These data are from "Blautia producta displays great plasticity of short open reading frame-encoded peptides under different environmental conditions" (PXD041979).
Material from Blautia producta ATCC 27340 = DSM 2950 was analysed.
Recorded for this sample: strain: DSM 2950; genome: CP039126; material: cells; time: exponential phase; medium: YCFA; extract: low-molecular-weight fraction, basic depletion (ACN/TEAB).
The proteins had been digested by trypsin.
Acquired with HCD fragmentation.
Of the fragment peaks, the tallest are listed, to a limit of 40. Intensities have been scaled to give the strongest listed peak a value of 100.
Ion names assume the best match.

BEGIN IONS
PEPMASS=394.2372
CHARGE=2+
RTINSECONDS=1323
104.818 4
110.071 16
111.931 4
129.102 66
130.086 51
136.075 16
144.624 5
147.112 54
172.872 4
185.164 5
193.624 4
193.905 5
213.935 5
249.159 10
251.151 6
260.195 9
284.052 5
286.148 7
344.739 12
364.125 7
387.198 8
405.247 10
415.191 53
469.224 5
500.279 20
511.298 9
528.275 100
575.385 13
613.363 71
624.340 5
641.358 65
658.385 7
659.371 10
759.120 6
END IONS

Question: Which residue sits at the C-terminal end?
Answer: It is lysine (K).

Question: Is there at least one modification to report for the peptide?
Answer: No modifications to list.

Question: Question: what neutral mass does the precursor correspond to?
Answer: The expression (m/z − 1.00728) × 2 evaluates to 786.460 Da.

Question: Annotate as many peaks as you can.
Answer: {"y1-H2O": 129.102, "y1-NH3": 130.086, "y1": 147.112, "y2": 260.195, "a4": 387.198, "b4": 415.191, "a5": 500.279, "b5": 528.275, "a6": 613.363, "b6": 641.358, "y6": 659.371}

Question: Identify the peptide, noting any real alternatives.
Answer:
1. KDGNLLK (85%)

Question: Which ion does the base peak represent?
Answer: m/z 528.275, ion b5, the first 5 residues (KDGNL), charge 1+.

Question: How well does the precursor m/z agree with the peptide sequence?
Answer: Calc. m/z 394.2373, error -0.1 ppm.

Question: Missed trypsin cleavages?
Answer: 1, on the C-terminal side of K1.

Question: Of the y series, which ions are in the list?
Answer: y1, y2 and y6.